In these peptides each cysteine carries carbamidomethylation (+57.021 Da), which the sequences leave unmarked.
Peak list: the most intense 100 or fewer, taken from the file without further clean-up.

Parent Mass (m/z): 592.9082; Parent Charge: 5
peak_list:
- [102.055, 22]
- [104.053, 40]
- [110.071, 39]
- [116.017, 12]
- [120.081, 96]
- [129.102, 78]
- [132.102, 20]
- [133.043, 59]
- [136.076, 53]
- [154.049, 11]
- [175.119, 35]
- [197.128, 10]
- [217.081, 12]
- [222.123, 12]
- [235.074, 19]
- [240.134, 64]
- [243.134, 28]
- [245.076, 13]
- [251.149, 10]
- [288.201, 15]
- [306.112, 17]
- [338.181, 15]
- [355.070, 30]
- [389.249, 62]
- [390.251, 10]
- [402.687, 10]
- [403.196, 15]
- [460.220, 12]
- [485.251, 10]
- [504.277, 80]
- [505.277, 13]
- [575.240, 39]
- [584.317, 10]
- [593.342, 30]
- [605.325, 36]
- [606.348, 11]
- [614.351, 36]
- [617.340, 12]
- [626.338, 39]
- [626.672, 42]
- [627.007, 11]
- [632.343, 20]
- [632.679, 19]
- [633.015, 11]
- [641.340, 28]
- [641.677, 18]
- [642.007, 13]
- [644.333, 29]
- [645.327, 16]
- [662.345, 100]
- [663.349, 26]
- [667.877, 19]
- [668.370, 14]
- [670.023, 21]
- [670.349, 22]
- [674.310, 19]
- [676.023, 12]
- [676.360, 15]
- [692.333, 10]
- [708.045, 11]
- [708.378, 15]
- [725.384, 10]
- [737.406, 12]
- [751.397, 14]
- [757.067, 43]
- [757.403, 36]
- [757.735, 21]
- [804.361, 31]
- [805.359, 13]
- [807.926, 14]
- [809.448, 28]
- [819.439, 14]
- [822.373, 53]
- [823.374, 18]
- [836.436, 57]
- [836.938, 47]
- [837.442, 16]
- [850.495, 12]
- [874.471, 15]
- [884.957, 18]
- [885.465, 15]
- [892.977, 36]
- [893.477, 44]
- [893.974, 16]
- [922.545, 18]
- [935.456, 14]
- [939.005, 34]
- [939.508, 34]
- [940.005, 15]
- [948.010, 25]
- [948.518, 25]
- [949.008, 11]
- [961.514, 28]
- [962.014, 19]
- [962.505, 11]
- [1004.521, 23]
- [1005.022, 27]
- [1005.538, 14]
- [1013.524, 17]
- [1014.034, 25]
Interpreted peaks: 175.119 -> y1, 288.201 -> y2, 389.249 -> y3, 504.277 -> y4, 605.325 -> y5, 662.345 -> y6, 822.373 -> y7, 935.456 -> y8, 807.926 -> y14^2+, 836.436 -> y15^2+, 892.977 -> y16^2+, 961.514 -> y17^2+, 641.340 -> y17^3+, 708.045 -> y19^3+, 757.067 -> y20^3+, 645.327 -> b11^2+, 948.010 -> b17^2+, 632.343 -> b17^3+, 1013.524 -> b18^2+, 676.023 -> b18^3+, 644.333 -> y6-H2O, 804.361 -> y7-H2O, 402.687 -> y7-H2O^2+, 240.134 -> b2-H2O, 403.196 -> b3-H2O, 460.220 -> b4-H2O, 575.240 -> b5-H2O, 674.310 -> b6-H2O, 939.005 -> b17-H2O^2+, 1004.521 -> b18-H2O^2+, 102.055 -> a1, 197.128 -> int PV, 217.081 -> int TD, 251.149 -> int HL, 338.181 -> int TVH, 485.251 -> int FTVH, 104.053 -> imm. M, 110.071 -> imm. H, 120.081 -> imm. F, 133.043 -> imm. C(cam), 136.076 -> imm. Y, 390.251 -> y3 13C, 505.277 -> y4 13C, 632.679 -> b17^3+ 13C, 633.015 -> b17^3+ 13C2, 641.677 -> y17^3+ 13C, 642.007 -> y17^3+ 13C2, 663.349 -> y6 13C, 676.360 -> b18^3+ 13C, 708.378 -> y19^3+ 13C, 757.403 -> y20^3+ 13C, 757.735 -> y20^3+ 13C2, 805.359 -> y7-H2O 13C, 823.374 -> y7 13C, 836.938 -> y15^2+ 13C, 837.442 -> y15^2+ 13C2, 893.477 -> y16^2+ 13C, 893.974 -> y16^2+ 13C2, 939.508 -> b17-H2O^2+ 13C, 940.005 -> b17-H2O^2+ 13C2, 948.518 -> b17^2+ 13C, 962.014 -> y17^2+ 13C, 1005.022 -> b18-H2O^2+ 13C, 1014.034 -> b18^2+ 13C
Proposed peptide: EKYGDVFTVHLGPRPVVMLCGTDTIR
Est. probability: 0.99
Modifications: only the fixed ones
Precursor mass error: -0.1 ppm
Cleavages seen: 15 of 25
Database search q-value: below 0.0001
Measured neutral mass: 2959.505 Da
Order not shown by the fragments: E1-V6, T8-V9, P13-V17

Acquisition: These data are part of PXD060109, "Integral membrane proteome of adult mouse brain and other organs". Species sampled: Mus musculus. Proteins were subjected to digestion with trypsin.